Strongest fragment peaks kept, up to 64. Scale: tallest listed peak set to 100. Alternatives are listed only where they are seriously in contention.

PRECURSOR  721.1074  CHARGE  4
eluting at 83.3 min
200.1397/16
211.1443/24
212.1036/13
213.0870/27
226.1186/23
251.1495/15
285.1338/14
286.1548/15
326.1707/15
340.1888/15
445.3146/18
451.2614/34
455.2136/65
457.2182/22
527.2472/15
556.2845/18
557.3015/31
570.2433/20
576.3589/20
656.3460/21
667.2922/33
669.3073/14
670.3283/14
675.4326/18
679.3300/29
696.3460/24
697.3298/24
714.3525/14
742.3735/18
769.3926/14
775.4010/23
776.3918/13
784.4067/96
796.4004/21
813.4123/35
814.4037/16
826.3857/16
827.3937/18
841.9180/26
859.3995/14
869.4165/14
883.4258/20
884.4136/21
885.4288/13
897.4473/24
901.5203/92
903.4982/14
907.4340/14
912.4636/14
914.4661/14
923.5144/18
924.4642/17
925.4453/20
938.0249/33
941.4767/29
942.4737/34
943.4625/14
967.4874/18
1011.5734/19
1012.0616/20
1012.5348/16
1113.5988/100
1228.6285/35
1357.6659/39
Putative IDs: {"VWGNVGTVEWADPIEDPDPEVMAKVK": "secure"}
Modified residues: none
Chemical formula: C130H197N31O41S
Calculated mass: 2880.4004 Da
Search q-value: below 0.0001
Source protein: Heterogeneous nuclear ribonucleoprotein Q (Syncrip, Q7TMK9)
Observed mass: 2880.400 Da
Residues the ladder does not order: V1-W2, G3-N4, G6-T7, W10-A11, P13-I14, P17-D18, P19-E20, A23-K26
Annotation:
y4: 445.3146
y5: 576.3589
y6: 675.4326
y8: 901.5203
y8^2: 451.2614
y10: 1113.5988
y10^2: 557.3015
y11: 1228.6285
y12: 1357.6659
y12^2: 679.3300
y14^2: 784.4067
y15^2: 841.9180
b2: 286.1548
b4: 457.2182
b5: 556.2845
b7: 714.3525
b8: 813.4123
b9: 942.4737
y12-H2O^2: 670.3283
y14-H2O^2: 775.4010
b7-H2O: 696.3460
b7-NH3: 697.3298
b8-NH3: 796.4004
b9-H2O: 924.4642
b9-NH3: 925.4453
a9: 914.4661
int. AK: 200.1397
int. PI: 211.1443
int. DP: 213.0870
int. DPI: 326.1707
int. PIE: 340.1888
int. DPIE: 455.2136
int. PEVMAK: 656.3460
int. PIEDPD: 667.2922

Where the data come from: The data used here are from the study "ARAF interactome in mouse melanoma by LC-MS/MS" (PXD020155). The sample was obtained from Mus musculus. Proteins were proteolysed with trypsin. MS instrument: Q Exactive HF-X | fragmentation: HCD.